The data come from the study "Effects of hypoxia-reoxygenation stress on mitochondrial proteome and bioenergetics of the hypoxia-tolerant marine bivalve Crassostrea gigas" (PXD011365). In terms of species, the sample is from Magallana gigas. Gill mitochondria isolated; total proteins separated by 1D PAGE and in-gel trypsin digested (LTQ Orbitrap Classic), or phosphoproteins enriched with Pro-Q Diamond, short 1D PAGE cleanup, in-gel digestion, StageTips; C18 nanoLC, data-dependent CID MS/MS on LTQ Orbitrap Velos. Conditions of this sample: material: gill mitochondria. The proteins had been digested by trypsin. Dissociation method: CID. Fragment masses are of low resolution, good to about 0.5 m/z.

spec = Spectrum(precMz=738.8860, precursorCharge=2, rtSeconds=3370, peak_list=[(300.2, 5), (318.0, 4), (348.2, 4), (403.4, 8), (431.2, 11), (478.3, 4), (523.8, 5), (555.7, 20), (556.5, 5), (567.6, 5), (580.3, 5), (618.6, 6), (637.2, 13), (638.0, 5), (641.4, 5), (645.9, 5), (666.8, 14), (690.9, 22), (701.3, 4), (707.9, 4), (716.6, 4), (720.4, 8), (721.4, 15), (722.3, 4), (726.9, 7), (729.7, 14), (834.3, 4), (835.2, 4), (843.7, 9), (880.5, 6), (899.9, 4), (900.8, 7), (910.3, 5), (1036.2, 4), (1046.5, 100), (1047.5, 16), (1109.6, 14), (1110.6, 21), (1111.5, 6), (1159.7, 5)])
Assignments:
721.4,y7
1046.5,y10 +PDI
523.8,y10(2+)
1159.7,y11 +L
580.3,y11(2+)
645.9,y12(2+) +M
318.0,b3 +VSM
431.2,b4 +L
300.2,b3-H2O
403.4,a4
729.7,parent-H2O(2+)
722.3,y7 M+1
1047.5,y10 M+1
Leading candidate: VSMLPDITTGSEVK (fairly confident, 90%)
Modified residues: none
Chemical formula: C63H109N15O23S
Precursor mass error: +2.2 ppm
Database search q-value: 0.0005
Measured neutral mass: 1475.757 Da
Stretches of unproven order: V1-S2, P5-I7, T8-K14